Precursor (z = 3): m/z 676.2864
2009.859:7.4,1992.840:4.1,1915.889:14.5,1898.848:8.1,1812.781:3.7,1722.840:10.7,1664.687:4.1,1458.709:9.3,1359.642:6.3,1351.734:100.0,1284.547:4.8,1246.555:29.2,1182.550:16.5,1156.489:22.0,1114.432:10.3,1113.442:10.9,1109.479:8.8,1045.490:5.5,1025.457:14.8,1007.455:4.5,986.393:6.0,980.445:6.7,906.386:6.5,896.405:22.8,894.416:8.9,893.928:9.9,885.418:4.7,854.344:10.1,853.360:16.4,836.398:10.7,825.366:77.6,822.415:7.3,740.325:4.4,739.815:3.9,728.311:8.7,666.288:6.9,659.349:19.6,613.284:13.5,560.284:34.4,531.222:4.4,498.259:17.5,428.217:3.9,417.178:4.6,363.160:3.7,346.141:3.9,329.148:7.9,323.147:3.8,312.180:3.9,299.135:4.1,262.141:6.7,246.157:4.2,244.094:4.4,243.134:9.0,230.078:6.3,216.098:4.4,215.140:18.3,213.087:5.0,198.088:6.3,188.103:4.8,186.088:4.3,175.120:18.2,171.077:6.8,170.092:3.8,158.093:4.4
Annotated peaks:
175.120  y1 +R
312.180  y2 +H
498.259  y3 +W
613.284  y4 +D
728.311  y5 +D
825.366  y6 +P
896.405  y7 +A
1025.457  y8 +E
1156.489  y9 +M
1284.547  y10 +Q
739.815  y12^2+ +GH
1664.687  y14 +AD
906.386  y15^2+ +F
216.098  b2 +QS
158.093  y1-NH3
198.088  b2-H2O
346.141  b3-NH3
417.178  b4-NH3
531.222  b5-H2O
853.360  b8-H2O
854.344  b8-NH3
1113.442  b10-H2O
1114.432  b10-NH3
188.103  a2
213.087  int PD
244.094  int ADG
323.147  int GHQ
Proposed sequence: QSFADGHQMEAPDDWHR - confident
Formula: C86H119N27O29S; Mass error: -0.7 ppm; Explained intensity: 42%; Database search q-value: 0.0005; Measured neutral mass: 2025.837 Da; Residues whose order the peaks leave open: Q1-S2, A4-D5, G6-H7

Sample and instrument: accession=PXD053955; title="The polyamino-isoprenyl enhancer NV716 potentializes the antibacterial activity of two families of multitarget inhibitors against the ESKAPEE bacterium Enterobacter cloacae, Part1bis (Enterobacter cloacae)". The biological source of the sample is Enterobacter cloacae. Sample conditions: strain: ATCC 23355; material: cell lysate; extract: streptavidin enrichment of click-labelled proteins. The protein sample was treated with trypsin for digestion. Acquired on Q Exactive Plus. Processing: isotope clusters collapsed and converted to charge 1; other peaks left as measured.